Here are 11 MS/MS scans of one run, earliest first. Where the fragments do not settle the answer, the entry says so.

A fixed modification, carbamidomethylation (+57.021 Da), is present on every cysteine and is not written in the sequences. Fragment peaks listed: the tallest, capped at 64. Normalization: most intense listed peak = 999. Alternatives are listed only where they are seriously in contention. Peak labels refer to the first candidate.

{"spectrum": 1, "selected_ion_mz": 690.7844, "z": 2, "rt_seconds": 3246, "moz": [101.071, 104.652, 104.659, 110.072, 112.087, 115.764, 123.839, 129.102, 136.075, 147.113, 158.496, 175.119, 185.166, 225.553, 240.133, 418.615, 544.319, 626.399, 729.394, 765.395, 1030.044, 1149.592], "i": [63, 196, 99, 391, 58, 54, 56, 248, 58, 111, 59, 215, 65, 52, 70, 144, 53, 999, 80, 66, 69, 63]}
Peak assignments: nothing assigned
Proposed sequence: unidentified
Neutral mass: 1379.554 Da

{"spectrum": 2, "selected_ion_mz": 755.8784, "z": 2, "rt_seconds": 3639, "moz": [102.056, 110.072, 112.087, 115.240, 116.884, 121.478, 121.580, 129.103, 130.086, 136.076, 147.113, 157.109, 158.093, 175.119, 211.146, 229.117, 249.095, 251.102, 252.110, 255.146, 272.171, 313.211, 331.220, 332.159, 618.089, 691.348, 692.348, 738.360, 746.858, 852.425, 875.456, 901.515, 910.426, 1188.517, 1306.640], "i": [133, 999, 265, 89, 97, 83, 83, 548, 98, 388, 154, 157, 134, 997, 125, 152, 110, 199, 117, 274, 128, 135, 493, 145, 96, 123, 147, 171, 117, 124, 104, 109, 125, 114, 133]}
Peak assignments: nothing assigned
Proposed sequence: no peptide assigned
Neutral mass: 1509.742 Da

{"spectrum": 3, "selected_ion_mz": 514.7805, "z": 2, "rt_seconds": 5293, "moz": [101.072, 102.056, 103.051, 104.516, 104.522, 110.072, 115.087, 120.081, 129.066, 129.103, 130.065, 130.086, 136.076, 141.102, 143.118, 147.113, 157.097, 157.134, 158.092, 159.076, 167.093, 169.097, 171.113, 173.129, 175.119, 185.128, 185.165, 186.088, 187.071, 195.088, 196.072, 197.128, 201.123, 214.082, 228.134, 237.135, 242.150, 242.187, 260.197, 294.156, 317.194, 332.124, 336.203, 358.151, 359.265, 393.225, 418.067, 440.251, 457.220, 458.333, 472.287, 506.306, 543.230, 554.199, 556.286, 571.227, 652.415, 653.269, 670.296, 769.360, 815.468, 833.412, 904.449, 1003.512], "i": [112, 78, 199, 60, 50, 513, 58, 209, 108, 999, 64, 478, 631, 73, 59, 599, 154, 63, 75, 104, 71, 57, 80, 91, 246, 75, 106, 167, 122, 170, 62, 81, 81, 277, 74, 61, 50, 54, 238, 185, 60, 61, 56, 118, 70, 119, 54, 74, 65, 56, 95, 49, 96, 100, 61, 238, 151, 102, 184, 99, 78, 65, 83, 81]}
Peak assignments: nothing assigned
Proposed sequence: not identified
Neutral mass: 1027.546 Da
A peptide near this m/z would explain some peaks: VGALTVVAGSKDEAAR, charge 3, m/z 515.29; its peaks: b2 157.10, y1 175.12, b3 228.13, y3 317.19, y8 833.41, y9 904.45, y10 1003.51

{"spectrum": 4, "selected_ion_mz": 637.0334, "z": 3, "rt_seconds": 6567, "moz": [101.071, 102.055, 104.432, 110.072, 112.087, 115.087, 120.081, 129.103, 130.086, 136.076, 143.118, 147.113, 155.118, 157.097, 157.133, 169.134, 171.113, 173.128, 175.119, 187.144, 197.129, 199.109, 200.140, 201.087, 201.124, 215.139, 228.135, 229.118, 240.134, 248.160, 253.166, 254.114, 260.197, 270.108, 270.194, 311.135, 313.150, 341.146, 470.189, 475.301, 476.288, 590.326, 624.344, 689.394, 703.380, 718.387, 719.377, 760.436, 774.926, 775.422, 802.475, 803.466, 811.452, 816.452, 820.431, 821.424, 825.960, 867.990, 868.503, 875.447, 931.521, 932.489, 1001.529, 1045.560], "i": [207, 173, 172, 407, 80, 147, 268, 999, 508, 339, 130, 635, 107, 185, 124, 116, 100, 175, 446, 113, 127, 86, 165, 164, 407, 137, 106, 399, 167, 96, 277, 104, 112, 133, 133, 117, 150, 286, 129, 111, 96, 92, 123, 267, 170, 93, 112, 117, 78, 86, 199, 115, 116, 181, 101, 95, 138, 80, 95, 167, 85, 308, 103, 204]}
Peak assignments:
  147.11 y1 +K
  260.20 y2 +L
  270.19 b2 +IR
  624.34 b5 +PEQ
  718.39 b12^2+
  774.93 b13^2+ +L
  129.10 y1-18
  130.09 y1-17
  811.45 y14-18^2+
  253.17 b2-17
  175.12 b3-18^2+
  240.13 b4-17^2+
  816.45 b14-18^2+
  101.07 Imm-Q
  102.06 Imm-E
  112.09 Imm-R-17
  775.42 b13^2+ 13C
Proposed sequence: IRPEQVAVQREELTLK (confidence 90%)
Chemical formula: C83H145N25O26 | Calculated mass: 1908.0793 Da | Error: -0.5 ppm | Source protein: Phosphoribosylformylglycinamidine synthase (purL, A0ABR4RA34) | Neutral mass: 1908.078 Da

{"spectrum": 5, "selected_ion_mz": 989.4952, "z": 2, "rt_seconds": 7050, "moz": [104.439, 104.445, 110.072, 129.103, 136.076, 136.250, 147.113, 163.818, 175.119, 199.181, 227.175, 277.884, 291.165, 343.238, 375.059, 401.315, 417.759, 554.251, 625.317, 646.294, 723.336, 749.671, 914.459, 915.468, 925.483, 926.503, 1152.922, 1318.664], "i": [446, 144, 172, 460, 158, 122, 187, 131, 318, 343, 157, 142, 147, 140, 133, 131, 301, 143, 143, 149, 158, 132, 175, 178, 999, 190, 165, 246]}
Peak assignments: nothing assigned
Proposed sequence: unknown
Neutral mass: 1976.976 Da

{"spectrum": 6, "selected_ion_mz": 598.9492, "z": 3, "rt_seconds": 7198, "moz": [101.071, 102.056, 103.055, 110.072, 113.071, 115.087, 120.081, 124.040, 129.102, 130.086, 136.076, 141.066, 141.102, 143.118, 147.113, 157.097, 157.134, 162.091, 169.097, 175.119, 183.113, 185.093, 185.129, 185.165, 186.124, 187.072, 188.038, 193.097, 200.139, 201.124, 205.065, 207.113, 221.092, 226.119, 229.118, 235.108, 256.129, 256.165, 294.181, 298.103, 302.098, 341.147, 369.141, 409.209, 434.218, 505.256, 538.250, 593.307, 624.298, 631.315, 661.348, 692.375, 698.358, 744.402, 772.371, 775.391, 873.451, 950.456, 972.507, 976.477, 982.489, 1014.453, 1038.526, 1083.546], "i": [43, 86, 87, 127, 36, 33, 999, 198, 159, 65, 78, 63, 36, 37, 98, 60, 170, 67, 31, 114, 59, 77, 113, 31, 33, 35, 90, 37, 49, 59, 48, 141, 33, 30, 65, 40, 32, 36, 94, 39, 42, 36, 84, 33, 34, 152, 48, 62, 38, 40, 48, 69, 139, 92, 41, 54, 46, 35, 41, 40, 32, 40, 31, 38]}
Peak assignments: nothing assigned
Proposed sequence: none found
Neutral mass: 1793.826 Da
A peptide near this m/z would explain some peaks: VELHNVVTENGVAQMR, charge 3, m/z 599.31; its peaks: y1 175.12, b2 229.12, y3 434.22, y4 505.26, b5 593.31, y6 661.35, b6 692.38, y7 775.39

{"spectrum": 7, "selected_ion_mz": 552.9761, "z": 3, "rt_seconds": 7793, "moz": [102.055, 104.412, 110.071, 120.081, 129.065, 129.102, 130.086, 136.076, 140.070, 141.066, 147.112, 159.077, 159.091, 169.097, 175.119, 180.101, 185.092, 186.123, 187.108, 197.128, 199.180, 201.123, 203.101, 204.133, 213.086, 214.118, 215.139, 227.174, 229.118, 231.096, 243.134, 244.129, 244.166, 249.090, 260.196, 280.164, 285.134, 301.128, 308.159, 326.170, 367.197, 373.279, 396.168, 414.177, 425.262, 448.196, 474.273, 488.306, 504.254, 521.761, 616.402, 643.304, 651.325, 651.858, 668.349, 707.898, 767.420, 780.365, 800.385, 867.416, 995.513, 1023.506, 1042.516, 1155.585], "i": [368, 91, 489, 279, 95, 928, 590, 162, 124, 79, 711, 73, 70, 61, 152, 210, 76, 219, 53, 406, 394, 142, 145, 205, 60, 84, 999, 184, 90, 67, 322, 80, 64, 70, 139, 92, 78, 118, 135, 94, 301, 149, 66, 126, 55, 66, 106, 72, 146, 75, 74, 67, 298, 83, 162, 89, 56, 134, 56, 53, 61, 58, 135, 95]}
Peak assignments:
  147.11 y1 +K
  260.20 y2 +L
  373.28 y3 +L
  488.31 y4 +D
  616.40 y5 +K
  707.90 y12^2+
  243.13 b2 +EL
  129.10 y1-18
  130.09 y1-17
  867.42 b7-18
  1023.51 b9-18
  102.06 a1
  215.14 a2
Proposed sequence: ELLEERDGVKDLLK (confidence 90%)
Chemical formula: C72H125N19O25 | Calculated mass: 1655.9094 Da | Error: -1.8 ppm | Source protein: Malate dehydrogenase (mdh, Q7WD94) | Neutral mass: 1655.906 Da

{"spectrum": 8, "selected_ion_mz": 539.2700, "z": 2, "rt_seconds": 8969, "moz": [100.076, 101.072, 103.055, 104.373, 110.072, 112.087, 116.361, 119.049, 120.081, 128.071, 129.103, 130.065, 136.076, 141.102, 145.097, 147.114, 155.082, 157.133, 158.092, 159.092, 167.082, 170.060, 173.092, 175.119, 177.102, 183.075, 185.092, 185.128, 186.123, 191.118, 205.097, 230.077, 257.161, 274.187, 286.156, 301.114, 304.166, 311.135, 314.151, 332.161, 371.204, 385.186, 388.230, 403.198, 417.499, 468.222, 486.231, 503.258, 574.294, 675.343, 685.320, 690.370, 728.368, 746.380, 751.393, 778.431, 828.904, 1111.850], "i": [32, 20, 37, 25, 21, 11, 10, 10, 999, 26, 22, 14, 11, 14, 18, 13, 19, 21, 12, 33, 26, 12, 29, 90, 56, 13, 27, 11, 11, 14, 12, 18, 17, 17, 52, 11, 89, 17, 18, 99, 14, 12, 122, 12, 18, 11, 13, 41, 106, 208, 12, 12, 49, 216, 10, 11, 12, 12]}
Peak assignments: nothing assigned
Proposed sequence: not identified
Neutral mass: 1076.525 Da

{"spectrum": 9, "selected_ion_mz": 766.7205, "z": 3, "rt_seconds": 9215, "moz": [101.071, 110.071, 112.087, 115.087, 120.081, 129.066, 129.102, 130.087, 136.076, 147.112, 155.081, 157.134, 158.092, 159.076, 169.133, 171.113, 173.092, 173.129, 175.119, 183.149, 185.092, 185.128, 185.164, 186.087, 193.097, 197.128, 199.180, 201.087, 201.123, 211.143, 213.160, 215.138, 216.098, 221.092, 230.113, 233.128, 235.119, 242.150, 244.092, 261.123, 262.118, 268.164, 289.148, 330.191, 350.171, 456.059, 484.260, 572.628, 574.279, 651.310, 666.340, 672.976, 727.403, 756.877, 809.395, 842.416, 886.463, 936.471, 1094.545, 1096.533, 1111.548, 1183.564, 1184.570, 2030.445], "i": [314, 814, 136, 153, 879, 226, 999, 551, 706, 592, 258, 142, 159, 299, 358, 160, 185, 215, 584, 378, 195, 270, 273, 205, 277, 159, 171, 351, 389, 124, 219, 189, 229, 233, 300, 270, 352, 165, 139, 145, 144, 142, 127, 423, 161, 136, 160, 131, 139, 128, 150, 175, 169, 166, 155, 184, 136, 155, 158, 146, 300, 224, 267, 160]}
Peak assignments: nothing assigned
Proposed sequence: unassigned
Neutral mass: 2297.140 Da

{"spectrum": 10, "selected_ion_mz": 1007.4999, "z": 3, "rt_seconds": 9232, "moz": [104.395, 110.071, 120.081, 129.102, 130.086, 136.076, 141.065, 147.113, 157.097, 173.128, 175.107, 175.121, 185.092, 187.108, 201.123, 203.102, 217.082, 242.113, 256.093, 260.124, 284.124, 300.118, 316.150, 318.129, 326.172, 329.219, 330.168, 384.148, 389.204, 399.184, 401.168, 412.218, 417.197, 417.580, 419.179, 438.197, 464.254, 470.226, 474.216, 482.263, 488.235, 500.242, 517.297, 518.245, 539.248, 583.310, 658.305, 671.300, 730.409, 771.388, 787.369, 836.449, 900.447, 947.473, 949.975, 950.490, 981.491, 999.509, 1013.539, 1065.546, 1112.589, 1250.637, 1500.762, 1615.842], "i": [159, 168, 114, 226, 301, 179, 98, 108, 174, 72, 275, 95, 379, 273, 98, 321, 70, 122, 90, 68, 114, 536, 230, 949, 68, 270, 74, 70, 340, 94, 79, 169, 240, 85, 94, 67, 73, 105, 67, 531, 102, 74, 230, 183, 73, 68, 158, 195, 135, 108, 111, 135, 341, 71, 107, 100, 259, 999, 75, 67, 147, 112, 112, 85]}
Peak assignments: nothing assigned
Proposed sequence: no peptide assigned
Neutral mass: 3019.478 Da

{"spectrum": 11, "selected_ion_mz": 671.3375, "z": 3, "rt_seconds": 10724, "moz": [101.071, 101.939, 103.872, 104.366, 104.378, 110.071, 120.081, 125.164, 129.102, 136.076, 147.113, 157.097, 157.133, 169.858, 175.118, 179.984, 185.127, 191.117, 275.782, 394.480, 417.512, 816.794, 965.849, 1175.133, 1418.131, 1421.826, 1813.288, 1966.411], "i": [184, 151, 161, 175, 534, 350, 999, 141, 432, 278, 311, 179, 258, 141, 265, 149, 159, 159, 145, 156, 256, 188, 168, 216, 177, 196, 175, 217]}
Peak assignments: nothing assigned
Proposed sequence: none found
Neutral mass: 2010.991 Da

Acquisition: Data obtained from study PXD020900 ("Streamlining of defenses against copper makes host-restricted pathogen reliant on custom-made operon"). Biological source: Bordetella bronchiseptica. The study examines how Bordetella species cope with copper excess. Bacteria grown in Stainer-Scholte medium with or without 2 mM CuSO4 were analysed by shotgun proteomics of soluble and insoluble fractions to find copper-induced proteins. Peptides were generated by digestion with trypsin. Spectra were acquired on Q Exactive.